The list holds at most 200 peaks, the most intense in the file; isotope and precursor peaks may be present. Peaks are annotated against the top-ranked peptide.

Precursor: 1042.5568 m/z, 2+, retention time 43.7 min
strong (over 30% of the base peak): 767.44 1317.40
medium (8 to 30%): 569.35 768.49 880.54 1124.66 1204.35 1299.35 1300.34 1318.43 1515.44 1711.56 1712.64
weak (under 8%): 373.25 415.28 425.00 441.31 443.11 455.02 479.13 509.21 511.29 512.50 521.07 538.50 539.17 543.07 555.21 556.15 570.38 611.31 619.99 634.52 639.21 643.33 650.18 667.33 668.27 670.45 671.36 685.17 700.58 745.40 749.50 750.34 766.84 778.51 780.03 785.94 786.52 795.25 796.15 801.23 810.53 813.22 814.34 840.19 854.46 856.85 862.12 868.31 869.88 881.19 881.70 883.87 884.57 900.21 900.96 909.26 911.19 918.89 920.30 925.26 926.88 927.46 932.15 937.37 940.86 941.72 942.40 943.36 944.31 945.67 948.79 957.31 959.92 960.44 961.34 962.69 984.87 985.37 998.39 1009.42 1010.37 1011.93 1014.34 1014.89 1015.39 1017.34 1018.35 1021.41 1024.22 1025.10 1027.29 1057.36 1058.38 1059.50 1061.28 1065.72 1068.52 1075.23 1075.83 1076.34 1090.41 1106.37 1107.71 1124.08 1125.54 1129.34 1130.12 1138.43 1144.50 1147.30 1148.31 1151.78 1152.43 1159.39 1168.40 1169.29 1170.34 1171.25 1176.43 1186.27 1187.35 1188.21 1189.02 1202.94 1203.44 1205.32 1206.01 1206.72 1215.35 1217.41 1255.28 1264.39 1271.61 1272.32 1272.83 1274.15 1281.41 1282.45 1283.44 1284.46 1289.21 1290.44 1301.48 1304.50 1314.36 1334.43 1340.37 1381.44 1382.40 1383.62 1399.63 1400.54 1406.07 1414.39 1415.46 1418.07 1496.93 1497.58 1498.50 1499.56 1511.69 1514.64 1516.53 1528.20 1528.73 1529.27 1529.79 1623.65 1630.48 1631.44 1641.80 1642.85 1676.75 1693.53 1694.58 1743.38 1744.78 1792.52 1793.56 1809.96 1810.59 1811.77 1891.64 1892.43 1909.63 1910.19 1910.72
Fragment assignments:
373.25  y3
569.35  y5
570.38  y5 13C
767.44  y7
768.49  y7 13C
813.22  b8
814.34  b8 13C
880.54  y8
943.36  b9-NH3
944.31  b9-NH3 13C
960.44  b9
961.34  b9 13C
1009.42  y9
1010.37  y9 13C
1075.23  b10
1124.66  y10
1125.54  y10 13C
1186.27  b11-H2O
1187.35  b11-NH3
1188.21  b11-NH3 13C
1204.35  b11
1205.32  b11 13C
1271.61  y11
1299.35  b12-H2O
1300.34  b12-NH3
1301.48  b12-NH3 13C
1317.40  b12
1318.43  b12 13C
1399.63  y12
1400.54  y12 13C
1515.44  b14
1516.53  b14 13C
1528.73  y13
1711.56  b16
1810.59  b17
1811.77  b17 13C
1909.63  b18
Peptide: GINSALEQFDEIPTPVVVR, almost certain
Mods: none; Molecular formula: C93H150N24O30; Precursor error: +2.0 ppm; Backbone bonds with an ion: 11 of 18; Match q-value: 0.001; Protein: Succinate--CoA ligase [ADP-forming] subunit beta (sucC, Q9HPP1); Position in protein: 323-341; Measured neutral mass: 2083.099 Da; Order not fixed by the main ion series: G1-L6, P13-T14, P15-V16

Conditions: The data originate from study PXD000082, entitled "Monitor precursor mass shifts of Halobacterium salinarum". Organisms in this study: Halobacterium salinarum and Homo sapiens. The sample: strain: NRC-1; material: gas vesicle-depleted cell lysate; medium: complex Halobacterium medium with trace metals (CM+). Protease used: trypsin. MS instrument: LTQ Orbitrap | fragmentation: CID. Expect fragment mass errors of up to 0.5 m/z.